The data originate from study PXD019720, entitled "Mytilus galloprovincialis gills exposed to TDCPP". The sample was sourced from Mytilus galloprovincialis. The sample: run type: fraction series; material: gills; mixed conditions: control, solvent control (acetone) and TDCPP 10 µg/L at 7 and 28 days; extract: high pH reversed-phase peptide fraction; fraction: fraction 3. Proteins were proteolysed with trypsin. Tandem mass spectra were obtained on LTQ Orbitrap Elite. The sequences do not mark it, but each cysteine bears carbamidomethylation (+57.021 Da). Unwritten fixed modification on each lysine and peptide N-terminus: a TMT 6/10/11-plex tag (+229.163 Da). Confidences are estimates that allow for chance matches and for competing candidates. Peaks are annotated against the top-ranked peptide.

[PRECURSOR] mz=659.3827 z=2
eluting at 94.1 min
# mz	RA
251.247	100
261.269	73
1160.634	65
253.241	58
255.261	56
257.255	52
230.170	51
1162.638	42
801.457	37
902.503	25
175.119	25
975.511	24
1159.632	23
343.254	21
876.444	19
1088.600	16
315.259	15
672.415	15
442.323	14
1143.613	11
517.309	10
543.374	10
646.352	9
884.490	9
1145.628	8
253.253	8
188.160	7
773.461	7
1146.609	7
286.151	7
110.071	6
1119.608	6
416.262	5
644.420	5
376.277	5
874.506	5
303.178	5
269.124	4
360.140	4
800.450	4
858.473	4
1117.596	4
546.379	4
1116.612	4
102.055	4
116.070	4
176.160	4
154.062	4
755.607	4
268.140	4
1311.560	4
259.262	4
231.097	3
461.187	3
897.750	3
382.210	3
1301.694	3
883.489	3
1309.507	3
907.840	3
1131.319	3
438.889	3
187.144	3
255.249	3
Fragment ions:
175.119 y1
303.178 y2
416.262 y3
517.309 y4
646.352 y5
876.444 y7
975.511 y8
343.254 b1
442.323 b2
543.374 b3
672.415 b4
801.457 b5
902.503 b6
286.151 y2-NH3
884.490 b6-H2O
315.259 a1
644.420 a4
773.461 a5
874.506 a6
360.140 int TEE
461.187 int TEET
102.055 E immonium
230.170 tag ion
Assignment: LVTEETLQR
Confidence in the match: 0.99
Next best: none in contention
PTMs: only the fixed ones
Formula: C54[13C]4H101N14[15N]O19
Theoretical neutral mass: 1316.7503 Da
Precursor mass error: +0.4 ppm
Matched intensity: 34%
Cleavages seen: 8 of 8
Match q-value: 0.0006
From protein: BTB domain-containing protein (MGAL_10B010197, A0A8B6E325)
Protein positions: 410-418
Organism: Mytilus galloprovincialis
Stretches of unproven order: none